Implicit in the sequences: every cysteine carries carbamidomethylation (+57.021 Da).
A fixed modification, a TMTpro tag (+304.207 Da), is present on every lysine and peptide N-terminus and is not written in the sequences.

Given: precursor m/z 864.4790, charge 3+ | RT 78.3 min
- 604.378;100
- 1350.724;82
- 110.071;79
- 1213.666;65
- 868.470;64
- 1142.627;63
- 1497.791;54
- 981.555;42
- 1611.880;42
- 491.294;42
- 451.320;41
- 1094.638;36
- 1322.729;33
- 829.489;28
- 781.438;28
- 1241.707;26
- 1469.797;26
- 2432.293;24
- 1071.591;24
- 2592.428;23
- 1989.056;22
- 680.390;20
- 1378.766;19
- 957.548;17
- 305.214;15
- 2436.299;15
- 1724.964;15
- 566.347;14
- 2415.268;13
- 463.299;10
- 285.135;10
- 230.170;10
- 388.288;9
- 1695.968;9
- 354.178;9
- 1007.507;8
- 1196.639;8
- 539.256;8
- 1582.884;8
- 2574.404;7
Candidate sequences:
1. WLPQQNAAHFLLSTNDK | confident
Molecular formula: C106[13C]14H185N27[15N]4O32
Calculated monoisotopic mass: 2590.4153 Da
Bond coverage: 15 of 16
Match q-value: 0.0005
Order not shown by the fragments: P3-Q4
Assigned peaks: y(1) +K at 451.320, y(2) +D at 566.347, y(3) +N at 680.390, y(4) +T at 781.438, y(5) +S at 868.470, y(6) +L at 981.555, y(7) +L at 1094.638, y(8) +F at 1241.707, y(9) +H at 1378.766, b(1) +W at 491.294, b(2) +L at 604.378, b(4) +PQ at 829.489, b(5) +Q at 957.548, b(6) +N at 1071.591, b(7) +A at 1142.627, b(8) +A at 1213.666, b(9) +H at 1350.724, b(10) +F at 1497.791, b(8)-NH3 at 1196.639, a(1) at 463.299, a(9) at 1322.729, a(10) at 1469.797, internal HF at 285.135, internal PQQ at 354.178, internal PQQNA at 539.256, imm H at 110.071, intact tag at 305.214

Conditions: The sample comes from Rattus norvegicus. The sample: material: hippocampus; time: aged (70 weeks old at start); tmt mix: ethanol gavage and water gavage rats; fraction: 5. The protein sample was treated with trypsin for digestion. These spectra were measured on Q Exactive HF.